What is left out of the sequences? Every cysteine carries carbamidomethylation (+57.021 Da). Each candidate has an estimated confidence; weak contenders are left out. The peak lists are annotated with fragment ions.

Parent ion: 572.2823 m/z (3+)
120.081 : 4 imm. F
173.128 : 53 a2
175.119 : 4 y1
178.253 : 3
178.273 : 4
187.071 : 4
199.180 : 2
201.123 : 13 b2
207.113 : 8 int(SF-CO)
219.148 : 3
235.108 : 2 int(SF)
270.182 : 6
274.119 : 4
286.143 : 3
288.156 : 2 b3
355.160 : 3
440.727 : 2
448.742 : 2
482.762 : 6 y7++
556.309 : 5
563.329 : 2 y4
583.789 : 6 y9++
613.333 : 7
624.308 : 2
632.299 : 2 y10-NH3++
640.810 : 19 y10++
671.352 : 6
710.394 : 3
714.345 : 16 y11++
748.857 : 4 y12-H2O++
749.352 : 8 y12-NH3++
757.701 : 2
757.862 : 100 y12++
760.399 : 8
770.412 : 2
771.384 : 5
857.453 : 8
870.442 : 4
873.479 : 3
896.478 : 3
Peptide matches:
1. SLSFNSDRMNFLQR	99%
PTMs: none
Share of listed intensity explained: 73%
Order not fixed by the main ion series: S1-L2, S6-D7, R8-N10, F11-Q13
Another precursor seems to contribute: GVLLFGPPGTGK (2+, m/z 571.83): b3 (270.182); y6 (556.309); y7 (613.333); y8 (760.399); y9 (873.479)

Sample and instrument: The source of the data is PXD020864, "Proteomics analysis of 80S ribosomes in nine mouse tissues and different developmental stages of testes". Material from Mus musculus was analysed. Experimental condition: material: liver; time: adult; extract: 80S ribosome (monosome) proteins. The enzyme used for digestion was trypsin. The peptide ions were fragmented by HCD; the mass spectrometer was Orbitrap Fusion Lumos.